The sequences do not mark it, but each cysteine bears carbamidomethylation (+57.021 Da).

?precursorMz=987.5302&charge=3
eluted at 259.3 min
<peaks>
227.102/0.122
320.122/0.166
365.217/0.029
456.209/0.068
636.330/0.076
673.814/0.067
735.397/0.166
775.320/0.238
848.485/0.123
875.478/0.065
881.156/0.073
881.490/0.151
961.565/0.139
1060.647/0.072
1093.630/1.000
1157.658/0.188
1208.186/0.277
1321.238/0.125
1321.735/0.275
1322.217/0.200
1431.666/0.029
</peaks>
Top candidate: FGDPETQPVMLRLESSLVLLVEAAFAK
Estimated confidence: very likely, 90%
Molecular formula: C135H218N32O40S; Monoisotopic mass: 2959.5729 Da; Mass error: -1.4 ppm; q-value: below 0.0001; Species: Pseudomonas putida
What each peak is:
227.102,PE internal
320.122,b3
365.217,y3
456.209,PETQ internal
636.330,y6
735.397,y7
775.320,b7
848.485,y8
881.156,y24+++
881.490,y24+++ isotope
961.565,y9
1060.647,y10
1093.630,y20++
1157.658,y21++
1208.186,y22++
1321.238,y24++
1321.735,y24++ isotope

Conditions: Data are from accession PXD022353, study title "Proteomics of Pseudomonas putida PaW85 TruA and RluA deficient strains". Sample origin: Pseudomonas putida KT2440. Experimental condition: strain: PaW85 (KT2440 isogenic); material: whole cells; genotype: truA deletion; medium: M9 glucose + casamino acids; time: mid-log phase. The digest was prepared with trypsin. What were the spectra measured on? LTQ Orbitrap XL.